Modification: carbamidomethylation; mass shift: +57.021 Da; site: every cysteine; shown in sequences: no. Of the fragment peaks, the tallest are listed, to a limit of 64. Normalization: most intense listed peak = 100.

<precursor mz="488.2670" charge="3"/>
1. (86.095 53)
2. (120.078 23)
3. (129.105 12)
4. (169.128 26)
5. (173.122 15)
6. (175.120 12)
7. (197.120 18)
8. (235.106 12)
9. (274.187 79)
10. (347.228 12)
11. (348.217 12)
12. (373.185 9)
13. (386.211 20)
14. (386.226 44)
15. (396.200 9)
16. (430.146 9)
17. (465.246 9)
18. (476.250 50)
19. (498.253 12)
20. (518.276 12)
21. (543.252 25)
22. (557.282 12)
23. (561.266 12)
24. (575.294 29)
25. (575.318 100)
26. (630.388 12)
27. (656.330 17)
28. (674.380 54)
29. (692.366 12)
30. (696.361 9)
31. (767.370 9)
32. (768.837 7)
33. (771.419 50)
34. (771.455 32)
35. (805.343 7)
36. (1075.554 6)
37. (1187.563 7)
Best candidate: VGTSFSIPVVSDVR
P(correct): 0.90
Modifications: none; Molecular formula: C65H107N17O21; Organism: Homo sapiens; Observed mass: 1461.779 Da; Order not fixed by the main ion series: V1-I7, S11-D12
Fragment matches: y5 at 575.318, y2 at 274.187, y6 at 674.380, immonium L/I at 86.095, y4 at 476.250, y7^2 at 386.226, a2 at 129.105, y1 at 175.120, b6-H2O at 561.266, b7 at 692.366

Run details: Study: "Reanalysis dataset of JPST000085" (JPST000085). Organism(s): Homo sapiens. Deep single-shot proteome profiling of a human induced pluripotent stem cell line using a two-meter monolithic silica C18 capillary column without prefractionation. There are no experimental groups; runs appear to be repeated analyses of three samples. Enzyme: trypsin. Measurements were performed with TripleTOF 5600 as the instrument.